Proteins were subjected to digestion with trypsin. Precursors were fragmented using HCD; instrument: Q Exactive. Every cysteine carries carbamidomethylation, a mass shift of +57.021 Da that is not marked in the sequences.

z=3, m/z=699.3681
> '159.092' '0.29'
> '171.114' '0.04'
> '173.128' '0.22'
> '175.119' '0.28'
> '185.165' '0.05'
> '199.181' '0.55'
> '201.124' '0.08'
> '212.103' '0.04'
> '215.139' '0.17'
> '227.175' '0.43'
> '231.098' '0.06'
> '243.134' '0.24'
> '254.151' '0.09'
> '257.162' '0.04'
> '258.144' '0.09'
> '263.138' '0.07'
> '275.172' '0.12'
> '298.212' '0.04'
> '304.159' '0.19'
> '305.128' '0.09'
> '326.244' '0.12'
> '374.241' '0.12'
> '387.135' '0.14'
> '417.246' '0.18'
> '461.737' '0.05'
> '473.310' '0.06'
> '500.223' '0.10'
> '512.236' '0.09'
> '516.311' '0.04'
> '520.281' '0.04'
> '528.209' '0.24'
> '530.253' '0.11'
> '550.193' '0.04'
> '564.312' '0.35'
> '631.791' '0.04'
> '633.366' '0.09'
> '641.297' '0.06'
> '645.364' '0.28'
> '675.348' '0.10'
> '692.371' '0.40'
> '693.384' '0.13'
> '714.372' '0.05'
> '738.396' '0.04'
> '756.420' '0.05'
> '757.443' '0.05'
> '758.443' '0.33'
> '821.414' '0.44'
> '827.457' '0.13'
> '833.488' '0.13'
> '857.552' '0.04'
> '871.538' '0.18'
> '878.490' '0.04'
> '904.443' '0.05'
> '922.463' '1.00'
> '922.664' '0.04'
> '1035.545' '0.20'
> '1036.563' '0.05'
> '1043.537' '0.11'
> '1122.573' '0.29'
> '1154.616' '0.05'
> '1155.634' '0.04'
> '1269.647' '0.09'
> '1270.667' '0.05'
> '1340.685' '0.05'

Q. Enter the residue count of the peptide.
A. The peptide is 18 residues long.

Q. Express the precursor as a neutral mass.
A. First m/z − 1.00728, then × 3: 2095.082 Da.

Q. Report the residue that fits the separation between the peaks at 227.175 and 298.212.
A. Gap: 71.037 | Match: alanine (A) | Residue mass: 71.037

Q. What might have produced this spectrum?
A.
- LLASLEEAFSITEQFLER [almost certain]

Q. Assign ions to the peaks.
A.
173.128  int(SL-CO)
175.119  y1
199.181  a2
201.124  int(SL)
215.139  int(IT)
227.175  b2
231.098  int(TE)
243.134  int(LE)
298.212  b3
304.159  y2
417.246  y3
461.737  y7++
564.312  y4
675.348  y5-NH3
692.371  y5
738.396  b7-H2O
756.420  b7
821.414  y6
827.457  b8
904.443  y7-H2O
922.463  y7
1035.545  y8
1043.537  b10-H2O
1122.573  y9
1269.647  y10
1340.685  y11

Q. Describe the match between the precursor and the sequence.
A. With a calculated m/z of 699.3685, the error comes to -0.6 ppm.